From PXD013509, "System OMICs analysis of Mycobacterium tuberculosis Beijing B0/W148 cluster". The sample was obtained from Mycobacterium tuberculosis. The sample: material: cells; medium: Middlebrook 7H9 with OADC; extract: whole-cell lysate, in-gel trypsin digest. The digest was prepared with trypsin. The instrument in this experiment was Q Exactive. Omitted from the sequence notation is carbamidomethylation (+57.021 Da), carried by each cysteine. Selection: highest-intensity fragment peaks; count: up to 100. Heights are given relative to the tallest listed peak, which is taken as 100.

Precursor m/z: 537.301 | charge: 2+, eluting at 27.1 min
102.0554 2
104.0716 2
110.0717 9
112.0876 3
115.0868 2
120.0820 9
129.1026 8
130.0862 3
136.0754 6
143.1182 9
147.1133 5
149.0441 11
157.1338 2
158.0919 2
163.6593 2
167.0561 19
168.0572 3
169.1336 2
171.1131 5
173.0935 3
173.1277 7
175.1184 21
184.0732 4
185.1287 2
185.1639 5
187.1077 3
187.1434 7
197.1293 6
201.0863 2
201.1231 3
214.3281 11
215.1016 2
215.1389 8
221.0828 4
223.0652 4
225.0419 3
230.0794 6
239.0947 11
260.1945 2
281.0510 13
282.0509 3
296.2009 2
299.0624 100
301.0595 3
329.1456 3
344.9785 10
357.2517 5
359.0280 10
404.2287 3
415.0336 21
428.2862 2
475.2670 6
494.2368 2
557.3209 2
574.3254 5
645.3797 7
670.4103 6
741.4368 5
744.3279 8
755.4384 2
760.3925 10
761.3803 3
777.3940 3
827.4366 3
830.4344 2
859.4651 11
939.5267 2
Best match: LTVDAVAASAR
Conf.: very strong, 99%
Calculated monoisotopic mass: 1072.5877 Da | Bond coverage: 7 of 10 | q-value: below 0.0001 | From protein: Uncharacterized HTH-type transcriptional regulator Rv1556 (Rv1556, P9WMD1) | Position in protein: 41-51 | Measured neutral mass: 1072.587 Da | Order not shown by the fragments: L1-T2, A8-A10
Annotated peaks:
- 175.12: y(1) +R
- 404.23: y(4) +ASA
- 475.27: y(5) +A
- 574.33: y(6) +V
- 645.38: y(7) +A
- 760.39: y(8) +D
- 859.47: y(9) +V
- 215.14: b(2) +LT
- 158.09: y(1)-NH3
- 197.13: b(2)-H2O
- 296.20: b(3)-H2O
- 187.14: a(2)
- 112.09: immonium R-NH3